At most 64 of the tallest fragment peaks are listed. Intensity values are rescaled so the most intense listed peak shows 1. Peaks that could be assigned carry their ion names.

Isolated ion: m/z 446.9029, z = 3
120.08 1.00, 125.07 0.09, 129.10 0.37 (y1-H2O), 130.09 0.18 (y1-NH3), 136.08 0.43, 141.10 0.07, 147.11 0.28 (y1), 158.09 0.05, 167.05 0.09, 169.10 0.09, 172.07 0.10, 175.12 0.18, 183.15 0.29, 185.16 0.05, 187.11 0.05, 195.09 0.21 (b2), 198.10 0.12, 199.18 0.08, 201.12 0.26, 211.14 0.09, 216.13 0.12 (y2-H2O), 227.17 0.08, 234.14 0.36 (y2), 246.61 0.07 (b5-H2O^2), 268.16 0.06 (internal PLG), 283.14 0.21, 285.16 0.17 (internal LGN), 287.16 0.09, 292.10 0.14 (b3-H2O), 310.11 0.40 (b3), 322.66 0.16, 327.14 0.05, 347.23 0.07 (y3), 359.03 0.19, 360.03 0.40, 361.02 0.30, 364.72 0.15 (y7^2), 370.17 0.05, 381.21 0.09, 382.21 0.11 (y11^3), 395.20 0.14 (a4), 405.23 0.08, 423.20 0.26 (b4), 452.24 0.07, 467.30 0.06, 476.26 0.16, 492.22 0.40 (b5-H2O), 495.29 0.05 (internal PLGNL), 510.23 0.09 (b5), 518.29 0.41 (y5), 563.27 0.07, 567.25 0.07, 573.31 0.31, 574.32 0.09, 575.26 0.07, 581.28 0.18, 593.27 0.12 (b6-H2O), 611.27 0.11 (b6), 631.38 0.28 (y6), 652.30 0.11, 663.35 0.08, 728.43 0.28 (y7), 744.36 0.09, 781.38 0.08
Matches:
1. HGDISTPLGNLSK, probability 0.99
Monoisotopic mass: 1337.6939 Da
Bond coverage: 10 of 12
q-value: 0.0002
Source protein: DNA replication ATP-dependent helicase/nuclease DNA2 (Dna2, Q6ZQJ5)
Location: 569-581
Probably mixed in: AEHGSVALPAVMR/3 at m/z 446.57, with y1 = 175.12, y3 = 405.23, y4 = 476.26, y5 = 573.31, b7 = 652.30

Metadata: Derived from Mus musculus. Sample conditions: material: male germ cells; fraction: fraction 3. The proteins underwent trypsin digestion. MS2 spectra: HCD, acquired on Q Exactive HF.